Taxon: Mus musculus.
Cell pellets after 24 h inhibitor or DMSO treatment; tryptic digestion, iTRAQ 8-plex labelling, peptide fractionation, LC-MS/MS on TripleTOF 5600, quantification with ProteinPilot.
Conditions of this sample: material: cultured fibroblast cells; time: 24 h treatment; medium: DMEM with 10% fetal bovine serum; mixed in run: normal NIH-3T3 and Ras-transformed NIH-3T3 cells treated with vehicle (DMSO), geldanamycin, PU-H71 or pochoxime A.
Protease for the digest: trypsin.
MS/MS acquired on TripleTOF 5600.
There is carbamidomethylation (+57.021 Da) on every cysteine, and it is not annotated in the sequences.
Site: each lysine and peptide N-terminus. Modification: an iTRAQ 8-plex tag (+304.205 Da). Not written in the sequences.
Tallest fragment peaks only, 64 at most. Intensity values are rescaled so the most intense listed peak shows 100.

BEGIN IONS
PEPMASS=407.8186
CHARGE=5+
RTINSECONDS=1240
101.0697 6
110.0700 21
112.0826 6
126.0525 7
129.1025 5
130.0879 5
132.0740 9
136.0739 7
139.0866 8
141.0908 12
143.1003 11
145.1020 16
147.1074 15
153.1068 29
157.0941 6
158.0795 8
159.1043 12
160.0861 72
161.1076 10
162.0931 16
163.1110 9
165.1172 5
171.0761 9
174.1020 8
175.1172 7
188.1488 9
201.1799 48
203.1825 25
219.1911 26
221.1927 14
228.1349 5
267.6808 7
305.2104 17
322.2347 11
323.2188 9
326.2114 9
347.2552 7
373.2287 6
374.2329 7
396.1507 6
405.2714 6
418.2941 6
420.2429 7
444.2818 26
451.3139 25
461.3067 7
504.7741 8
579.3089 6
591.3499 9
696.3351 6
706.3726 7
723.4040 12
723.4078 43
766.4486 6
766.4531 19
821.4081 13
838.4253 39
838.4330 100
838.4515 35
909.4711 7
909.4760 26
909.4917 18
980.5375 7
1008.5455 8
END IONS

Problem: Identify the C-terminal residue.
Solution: K, lysine.

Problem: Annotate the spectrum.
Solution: y1 = 451.31; b3 = 723.41; b4 = 838.43; b5 = 909.47; b6 = 1008.55; b6++ = 504.77; b2-NH3 = 591.35; b4-NH3 = 821.41; Imm-Q = 101.07; tag ion = 305.21

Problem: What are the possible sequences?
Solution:
* RFDDAVVQSDM(ox)K - confident

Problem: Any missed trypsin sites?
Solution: missed=1; after R1.

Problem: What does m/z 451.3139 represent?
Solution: The ion y1 accounts for m/z 451.3139: the last residue (K), charge 1+.